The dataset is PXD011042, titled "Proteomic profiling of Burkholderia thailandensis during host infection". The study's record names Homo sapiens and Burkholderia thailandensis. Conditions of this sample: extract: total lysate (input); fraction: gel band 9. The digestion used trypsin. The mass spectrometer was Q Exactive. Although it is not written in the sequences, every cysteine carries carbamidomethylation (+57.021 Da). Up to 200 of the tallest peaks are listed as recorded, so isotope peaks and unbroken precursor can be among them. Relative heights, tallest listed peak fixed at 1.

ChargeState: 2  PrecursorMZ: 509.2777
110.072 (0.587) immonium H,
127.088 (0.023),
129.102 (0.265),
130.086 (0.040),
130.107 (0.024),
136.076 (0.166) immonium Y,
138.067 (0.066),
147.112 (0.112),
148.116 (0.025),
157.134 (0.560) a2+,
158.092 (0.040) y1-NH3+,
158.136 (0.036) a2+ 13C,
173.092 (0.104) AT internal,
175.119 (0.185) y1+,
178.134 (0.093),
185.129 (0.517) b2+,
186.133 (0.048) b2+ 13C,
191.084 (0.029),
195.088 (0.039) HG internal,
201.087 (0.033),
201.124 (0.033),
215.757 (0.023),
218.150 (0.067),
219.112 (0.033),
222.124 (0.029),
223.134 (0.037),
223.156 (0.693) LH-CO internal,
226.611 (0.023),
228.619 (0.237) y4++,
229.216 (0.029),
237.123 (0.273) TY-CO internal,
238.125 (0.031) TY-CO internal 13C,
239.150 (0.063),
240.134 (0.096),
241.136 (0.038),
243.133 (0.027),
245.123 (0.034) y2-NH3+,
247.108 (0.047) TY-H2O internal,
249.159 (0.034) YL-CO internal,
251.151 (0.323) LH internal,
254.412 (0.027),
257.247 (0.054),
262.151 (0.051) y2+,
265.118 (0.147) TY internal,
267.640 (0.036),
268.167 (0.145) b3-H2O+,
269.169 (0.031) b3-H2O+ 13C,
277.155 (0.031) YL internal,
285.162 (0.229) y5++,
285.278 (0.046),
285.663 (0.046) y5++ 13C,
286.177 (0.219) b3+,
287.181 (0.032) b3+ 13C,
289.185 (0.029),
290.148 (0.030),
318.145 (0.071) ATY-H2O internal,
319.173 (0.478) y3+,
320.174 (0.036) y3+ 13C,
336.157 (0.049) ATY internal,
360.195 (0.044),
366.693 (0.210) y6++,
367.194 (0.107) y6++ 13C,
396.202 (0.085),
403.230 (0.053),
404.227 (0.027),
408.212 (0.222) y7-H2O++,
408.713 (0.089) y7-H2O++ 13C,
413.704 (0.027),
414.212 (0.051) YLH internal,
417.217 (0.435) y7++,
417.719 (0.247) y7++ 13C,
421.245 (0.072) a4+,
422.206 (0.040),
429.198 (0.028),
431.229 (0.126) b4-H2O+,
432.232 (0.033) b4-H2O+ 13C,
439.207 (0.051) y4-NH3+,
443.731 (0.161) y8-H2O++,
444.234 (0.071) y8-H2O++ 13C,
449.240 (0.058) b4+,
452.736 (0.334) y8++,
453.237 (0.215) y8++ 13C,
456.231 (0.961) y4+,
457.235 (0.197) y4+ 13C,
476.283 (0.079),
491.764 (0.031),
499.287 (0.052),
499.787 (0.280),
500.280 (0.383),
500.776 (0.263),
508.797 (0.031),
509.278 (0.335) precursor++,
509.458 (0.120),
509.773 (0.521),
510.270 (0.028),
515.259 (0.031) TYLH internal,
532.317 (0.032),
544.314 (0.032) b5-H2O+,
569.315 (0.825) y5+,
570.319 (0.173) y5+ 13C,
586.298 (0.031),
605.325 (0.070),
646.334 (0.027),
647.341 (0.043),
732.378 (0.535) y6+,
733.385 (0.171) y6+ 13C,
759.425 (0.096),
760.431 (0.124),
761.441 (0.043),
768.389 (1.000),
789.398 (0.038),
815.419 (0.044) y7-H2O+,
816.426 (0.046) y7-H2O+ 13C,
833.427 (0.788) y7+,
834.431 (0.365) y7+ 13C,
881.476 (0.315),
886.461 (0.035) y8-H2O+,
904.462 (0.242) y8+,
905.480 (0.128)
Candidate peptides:
1. LATYLHGSR	0.99
Mods: none; Chemical formula: C45H72N14O13; Calculated mass: 1016.5403 Da; Explained intensity: 70%; Backbone bonds with an ion: 8 of 8; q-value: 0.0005; Protein: Elongation factor Ts (tsf, Q2SWZ7); Protein positions: 150-158; Species: Burkholderia thailandensis; Observed mass: 1016.541 Da